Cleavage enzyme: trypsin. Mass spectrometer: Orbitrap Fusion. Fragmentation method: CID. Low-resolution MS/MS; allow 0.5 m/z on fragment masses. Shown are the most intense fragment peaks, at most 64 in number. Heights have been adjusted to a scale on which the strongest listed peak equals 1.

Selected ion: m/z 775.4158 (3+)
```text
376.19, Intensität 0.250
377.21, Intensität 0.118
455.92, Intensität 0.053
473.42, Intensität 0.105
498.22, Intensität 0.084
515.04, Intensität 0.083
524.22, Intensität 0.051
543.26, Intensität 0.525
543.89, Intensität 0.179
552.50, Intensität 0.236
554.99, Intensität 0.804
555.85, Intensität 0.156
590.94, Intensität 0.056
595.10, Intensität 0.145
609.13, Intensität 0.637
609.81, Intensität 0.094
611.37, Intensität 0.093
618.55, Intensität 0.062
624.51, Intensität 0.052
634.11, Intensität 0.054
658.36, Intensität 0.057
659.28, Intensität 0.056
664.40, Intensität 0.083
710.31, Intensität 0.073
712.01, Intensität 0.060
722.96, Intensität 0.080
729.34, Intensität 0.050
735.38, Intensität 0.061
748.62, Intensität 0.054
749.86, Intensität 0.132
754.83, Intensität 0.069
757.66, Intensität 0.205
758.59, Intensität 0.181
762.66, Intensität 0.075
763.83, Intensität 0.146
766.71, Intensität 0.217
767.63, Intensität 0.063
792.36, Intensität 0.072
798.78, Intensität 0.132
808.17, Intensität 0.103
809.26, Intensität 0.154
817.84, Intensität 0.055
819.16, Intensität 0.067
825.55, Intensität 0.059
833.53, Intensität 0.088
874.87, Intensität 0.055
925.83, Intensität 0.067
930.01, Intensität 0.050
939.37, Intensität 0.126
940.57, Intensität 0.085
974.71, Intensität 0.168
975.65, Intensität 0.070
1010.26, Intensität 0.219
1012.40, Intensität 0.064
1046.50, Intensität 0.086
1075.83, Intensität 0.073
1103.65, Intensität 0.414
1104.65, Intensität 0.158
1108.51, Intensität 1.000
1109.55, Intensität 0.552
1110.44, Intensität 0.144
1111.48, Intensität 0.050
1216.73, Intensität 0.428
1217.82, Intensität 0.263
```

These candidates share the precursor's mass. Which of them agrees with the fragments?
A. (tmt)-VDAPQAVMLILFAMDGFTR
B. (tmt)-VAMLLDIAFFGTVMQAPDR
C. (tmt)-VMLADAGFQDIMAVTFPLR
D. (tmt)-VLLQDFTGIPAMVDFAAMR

Candidate D, (tmt)-VLLQDFTGIPAMVDFAAMR.

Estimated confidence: 0.99
Fragment annotation: 473.42 [b6++], 552.50 [b8++], 554.99 [y10++], 595.10 [y5+], 609.13 [b9++], 611.37 [y11++], 710.31 [y6+], 763.83 [y14++], 792.36 [y7-NH3+], 808.17 [b13++], 809.26 [y7+], 930.01 [b15-H2O++], 939.37 [b15++], 974.71 [b16++], 1010.26 [b17++], 1046.50 [b7+], 1103.65 [b8+], 1104.65 [b8+ iso1], 1108.51 [y10+], 1109.55 [y10+ iso1], 1216.73 [b9+], 1217.82 [b9+ iso1]